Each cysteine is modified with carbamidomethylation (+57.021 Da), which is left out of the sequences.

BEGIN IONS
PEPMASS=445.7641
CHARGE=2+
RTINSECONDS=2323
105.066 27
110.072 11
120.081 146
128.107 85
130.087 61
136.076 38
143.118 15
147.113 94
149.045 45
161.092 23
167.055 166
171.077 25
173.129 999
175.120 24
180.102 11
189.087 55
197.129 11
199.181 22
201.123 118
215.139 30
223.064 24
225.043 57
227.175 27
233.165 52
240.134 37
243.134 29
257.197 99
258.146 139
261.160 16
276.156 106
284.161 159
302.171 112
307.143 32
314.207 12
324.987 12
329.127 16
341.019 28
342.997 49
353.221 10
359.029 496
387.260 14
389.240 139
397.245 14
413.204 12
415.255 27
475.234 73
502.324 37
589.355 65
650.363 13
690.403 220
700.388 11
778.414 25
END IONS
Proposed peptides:
1) SITSILEK (confidence 99%)
Modifications: none; Monoisotopic mass: 889.5120 Da; Cleavages seen: 6 of 7; Protein match: Uncharacterized protein (TPE_2770, S5ZRC1); Position in protein: 170-177; Residues the ladder does not order: S1-I2
Peak labels: 173.129 (a2); 690.403 (y6); 284.161 (b3-H2O); 258.146 (y2-H2O); 389.240 (y3); 201.123 (b2); 302.171 (b3); 276.156 (y2); 147.113 (y1); 589.355 (y5); 130.087 (y1-NH3); 189.087 (internal TS); 502.324 (y4); 215.139 (internal IT); 243.134 (internal LE); 415.255 (internal ITSI); 227.175 (internal IL); 171.077 (internal TS-H2O); 161.092 (internal TS-CO); 199.181 (internal IL-CO); 314.207 (internal SIL); 197.129 (internal IT-H2O)

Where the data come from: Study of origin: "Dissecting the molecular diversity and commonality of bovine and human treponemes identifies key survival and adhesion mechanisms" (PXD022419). Protein digestion was performed with trypsin. Analysis was carried out on Q Exactive.